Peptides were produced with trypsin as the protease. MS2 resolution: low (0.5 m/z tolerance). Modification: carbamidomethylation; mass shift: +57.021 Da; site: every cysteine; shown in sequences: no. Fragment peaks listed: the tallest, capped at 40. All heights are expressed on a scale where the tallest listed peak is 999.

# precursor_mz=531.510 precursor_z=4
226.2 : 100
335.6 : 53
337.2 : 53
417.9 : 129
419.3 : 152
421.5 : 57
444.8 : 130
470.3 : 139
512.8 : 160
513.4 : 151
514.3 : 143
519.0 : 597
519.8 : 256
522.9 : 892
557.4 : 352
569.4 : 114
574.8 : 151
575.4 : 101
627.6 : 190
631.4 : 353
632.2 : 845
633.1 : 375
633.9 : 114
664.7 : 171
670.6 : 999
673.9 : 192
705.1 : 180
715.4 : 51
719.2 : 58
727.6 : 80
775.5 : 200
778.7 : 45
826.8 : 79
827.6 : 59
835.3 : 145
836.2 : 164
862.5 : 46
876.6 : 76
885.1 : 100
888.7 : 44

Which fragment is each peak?
226.2 y2, 569.4 y5, 335.6 y6++, 574.8 y10++, 631.4 y11++, 421.5 y11+++, 705.1 y12++, 470.3 y12+++, 778.7 y13++, 836.2 y14++, 632.2 y16+++, 715.4 b6, 862.5 b7, 727.6 b12++, 519.0 b13+++, 835.3 b14++, 885.1 b15++, 337.2 y3-H2O, 670.6 y17+++ or y6

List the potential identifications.
NDSK[Label:13C(6)15N(2)]DFFLHHGFTDVEAK[Label:13C(6)15N(2)]
Estimated confidence: 99%